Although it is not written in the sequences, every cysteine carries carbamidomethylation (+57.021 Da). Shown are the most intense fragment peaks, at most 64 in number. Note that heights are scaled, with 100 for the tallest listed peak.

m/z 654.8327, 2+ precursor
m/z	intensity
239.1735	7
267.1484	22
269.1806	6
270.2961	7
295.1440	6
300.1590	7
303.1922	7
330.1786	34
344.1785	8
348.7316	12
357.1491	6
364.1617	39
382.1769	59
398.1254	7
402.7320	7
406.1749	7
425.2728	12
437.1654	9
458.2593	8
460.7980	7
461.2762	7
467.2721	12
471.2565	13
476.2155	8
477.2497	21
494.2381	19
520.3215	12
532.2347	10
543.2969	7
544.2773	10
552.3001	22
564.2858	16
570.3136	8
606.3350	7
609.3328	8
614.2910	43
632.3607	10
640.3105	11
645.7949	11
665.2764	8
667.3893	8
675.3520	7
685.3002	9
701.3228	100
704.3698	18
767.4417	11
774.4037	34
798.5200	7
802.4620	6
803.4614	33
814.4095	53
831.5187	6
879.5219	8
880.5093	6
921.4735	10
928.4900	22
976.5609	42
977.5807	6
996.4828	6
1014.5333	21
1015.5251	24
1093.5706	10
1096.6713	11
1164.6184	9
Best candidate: FFSLLSGSLNSH, 0.99
PTMs: none
Precursor mass error: -0.1 ppm
Cleavages seen: 6 of 11
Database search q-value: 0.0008
Protein match: Apolipoprotein B-100 (APOB, P04114)
Taxon: Homo sapiens
Observed mass: 1307.651 Da
Stretches of unproven order: G7-L9, N10-H12
Fragment annotation: 267.1484 is a2 | 295.1440 is b2 | 357.1491 is y3 | 364.1617 is b3-H2O | 382.1769 is b3 | 461.2762 is internal FSLL | 477.2497 is b4-H2O | 614.2910 is y6 | 701.3228 is y7 | 814.4095 is y8 | 1014.5333 is y10

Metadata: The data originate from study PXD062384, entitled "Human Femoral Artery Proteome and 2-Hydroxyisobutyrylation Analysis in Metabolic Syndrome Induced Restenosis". The specimen is from Homo sapiens. Peptides were generated by digestion with trypsin. The instrument in this experiment was timsTOF Pro. Charge deconvolution was applied to those fragments whose charge was readable.